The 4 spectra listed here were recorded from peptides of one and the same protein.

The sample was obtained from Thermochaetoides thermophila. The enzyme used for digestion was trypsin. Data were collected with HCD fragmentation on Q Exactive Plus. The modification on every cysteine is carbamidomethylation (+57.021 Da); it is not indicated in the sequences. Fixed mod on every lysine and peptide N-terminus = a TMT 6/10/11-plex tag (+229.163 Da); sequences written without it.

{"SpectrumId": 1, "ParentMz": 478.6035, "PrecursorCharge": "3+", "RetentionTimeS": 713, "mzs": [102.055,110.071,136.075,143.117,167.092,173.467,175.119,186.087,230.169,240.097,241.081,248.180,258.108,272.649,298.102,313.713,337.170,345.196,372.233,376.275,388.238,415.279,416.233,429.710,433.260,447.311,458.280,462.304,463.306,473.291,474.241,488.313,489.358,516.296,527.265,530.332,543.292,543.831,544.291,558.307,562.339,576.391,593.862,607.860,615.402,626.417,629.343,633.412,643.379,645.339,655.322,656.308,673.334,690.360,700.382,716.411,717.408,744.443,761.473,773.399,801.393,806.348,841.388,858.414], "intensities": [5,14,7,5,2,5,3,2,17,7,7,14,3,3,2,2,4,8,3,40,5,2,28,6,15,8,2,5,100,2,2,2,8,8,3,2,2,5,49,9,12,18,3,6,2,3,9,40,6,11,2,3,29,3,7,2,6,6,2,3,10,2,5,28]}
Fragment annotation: y1 at 376.275 | y2 at 463.306 | y3 at 576.391 | y4 at 633.412 | y5 at 761.473 | b1 at 345.196 | b2 at 416.233 | b3 at 544.291 | b4 at 673.334 | b5 at 801.393 | b6 at 858.414 | y4-18 at 615.402 | y5-17 at 744.443 | y5-18(2+) at 372.233 | b3-17 at 527.265 | b4-18 at 655.322 | b4-17 at 656.308 | b6-17 at 841.388 | a2 at 388.238 | a3 at 516.296 | a4 at 645.339 | a5 at 773.399 | internal-QG at 186.087 | internal-QE-18 at 240.097 | internal-QE at 258.108 | E immonium at 102.055 | tag ion at 230.169
Top hit: DAQEQGLSK
Match probability: 0.99

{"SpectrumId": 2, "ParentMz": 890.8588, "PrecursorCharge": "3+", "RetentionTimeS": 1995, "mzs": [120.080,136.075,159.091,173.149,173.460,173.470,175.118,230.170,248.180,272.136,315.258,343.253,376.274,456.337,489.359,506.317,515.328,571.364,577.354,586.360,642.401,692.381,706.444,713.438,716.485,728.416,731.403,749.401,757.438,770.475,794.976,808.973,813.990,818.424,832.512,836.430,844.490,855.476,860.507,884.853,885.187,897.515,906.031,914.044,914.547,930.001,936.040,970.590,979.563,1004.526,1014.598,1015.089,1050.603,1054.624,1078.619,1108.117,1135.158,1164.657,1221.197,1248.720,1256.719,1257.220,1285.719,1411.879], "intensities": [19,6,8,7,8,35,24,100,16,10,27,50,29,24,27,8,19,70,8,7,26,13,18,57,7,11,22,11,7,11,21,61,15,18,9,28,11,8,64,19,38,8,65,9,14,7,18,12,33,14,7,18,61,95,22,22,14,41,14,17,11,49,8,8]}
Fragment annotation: y1 at 175.118 | y4 at 515.328 | y6 at 731.403 | y7 at 844.490 | y9 at 1054.624 | y10 at 1411.879 | y10(2+) at 706.444 | y11(2+) at 770.475 | y12(2+) at 813.990 | y14(2+) at 906.031 | y15(2+) at 979.563 | y16(2+) at 1015.089 | y17(2+) at 1050.603 | y18(2+) at 1108.117 | y19(2+) at 1164.657 | b1 at 343.253 | b2 at 456.337 | b3 at 571.364 | b4 at 642.401 | b5 at 713.438 | b6 at 860.507 | b11(2+) at 808.973 | b13(2+) at 914.044 | b14(2+) at 970.590 | b16(2+) at 1078.619 | b17(2+) at 1135.158 | b19(2+) at 1248.720 | y2-17 at 272.136 | y14-17(2+) at 897.515 | a1 at 315.258 | a6 at 832.512 | p-18(3+) at 884.853 | p-17(3+) at 885.187 | internal-PSSQK at 757.438 | F immonium at 120.080 | tag ion at 230.170 | b13(2+)+i at 914.547
Top hit: ILDAAFPSSQKPLISEILNR
Match probability: 0.99

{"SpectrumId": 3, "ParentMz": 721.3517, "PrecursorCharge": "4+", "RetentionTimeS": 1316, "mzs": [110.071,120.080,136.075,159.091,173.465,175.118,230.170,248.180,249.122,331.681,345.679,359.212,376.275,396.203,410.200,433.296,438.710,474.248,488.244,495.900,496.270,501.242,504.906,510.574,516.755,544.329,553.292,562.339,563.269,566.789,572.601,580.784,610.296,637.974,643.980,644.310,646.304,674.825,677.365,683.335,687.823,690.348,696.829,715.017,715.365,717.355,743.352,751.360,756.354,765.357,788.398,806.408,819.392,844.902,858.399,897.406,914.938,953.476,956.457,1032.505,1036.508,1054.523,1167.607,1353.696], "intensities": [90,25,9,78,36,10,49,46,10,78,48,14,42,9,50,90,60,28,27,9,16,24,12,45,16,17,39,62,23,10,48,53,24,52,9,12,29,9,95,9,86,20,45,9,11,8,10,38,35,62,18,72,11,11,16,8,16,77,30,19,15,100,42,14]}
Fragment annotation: y1 at 376.275 | y2 at 433.296 | y3 at 562.339 | y4 at 677.365 | y5 at 806.408 | y6 at 953.476 | y7 at 1054.523 | y8 at 1167.607 | y9 at 1353.696 | b1 at 359.212 | b2 at 496.270 | b3 at 553.292 | b4 at 690.348 | b4(2+) at 345.679 | b5 at 819.392 | b5(2+) at 410.200 | b6(2+) at 438.710 | b7(2+) at 488.244 | b8 at 1032.505 | b8(2+) at 516.755 | b9(2+) at 580.784 | b10(2+) at 646.304 | b11(2+) at 696.829 | b12(2+) at 765.357 | b12(3+) at 510.574 | b13(2+) at 858.399 | b13(3+) at 572.601 | b14(2+) at 914.938 | b14(3+) at 610.296 | b15(3+) at 643.980 | y3-18 at 544.329 | y5-18 at 788.398 | y7-18 at 1036.508 | b11-18(2+) at 687.823 | b12-18(2+) at 756.354 | b15-18(2+) at 956.457 | internal-TF at 249.122 | H immonium at 110.071 | F immonium at 120.080 | W immonium at 159.091 | tag ion at 230.170 | b15(3+)+i at 644.310
Top hit: EHGHEGVGQMTHWLTFEDEGK
Match probability: 0.99

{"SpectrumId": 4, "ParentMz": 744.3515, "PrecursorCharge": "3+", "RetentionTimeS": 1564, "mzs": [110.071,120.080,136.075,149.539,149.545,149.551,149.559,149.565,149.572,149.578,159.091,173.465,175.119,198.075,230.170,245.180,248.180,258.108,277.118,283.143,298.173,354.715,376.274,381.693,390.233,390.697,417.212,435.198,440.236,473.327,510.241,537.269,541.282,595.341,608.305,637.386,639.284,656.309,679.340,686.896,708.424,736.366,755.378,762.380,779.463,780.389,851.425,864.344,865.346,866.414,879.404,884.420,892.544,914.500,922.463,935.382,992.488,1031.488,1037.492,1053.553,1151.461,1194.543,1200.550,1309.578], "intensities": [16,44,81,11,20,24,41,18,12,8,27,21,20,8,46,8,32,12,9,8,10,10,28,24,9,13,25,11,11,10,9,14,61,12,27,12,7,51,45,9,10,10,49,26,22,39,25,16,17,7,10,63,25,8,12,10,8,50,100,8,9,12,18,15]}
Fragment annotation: y1 at 175.119 | y4 at 440.236 | y5 at 541.282 | y6 at 656.309 | y7 at 755.378 | y8 at 884.420 | y9 at 1031.488 | y10 at 1194.543 | y11 at 1309.578 | b2 at 537.269 | b3 at 608.305 | b4 at 679.340 | b5 at 780.389 | b6 at 851.425 | b7 at 922.463 | b8 at 1037.492 | b9 at 1200.550 | y6-17 at 639.284 | y8-18 at 866.414 | b5-18 at 762.380 | internal-AAD at 258.108 | internal-FE at 277.118 | H immonium at 110.071 | F immonium at 120.080 | Y immonium at 136.075 | tag ion at 230.170
Top hit: FCAATAADYFEVDTGHAR
Match probability: 0.99

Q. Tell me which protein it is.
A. G domain-containing protein (CTHT_0071850, G0SFR6, Chaetomium thermophilum).

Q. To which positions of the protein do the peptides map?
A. DAQEQGLSK (171-179), FCAATAADYFEVDTGHAR (261-278), ILDAAFPSSQKPLISEILNR (323-342), EHGHEGVGQMTHWLTFEDEGK (472-492).

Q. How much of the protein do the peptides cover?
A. They cover 68 of 521 residues (13%).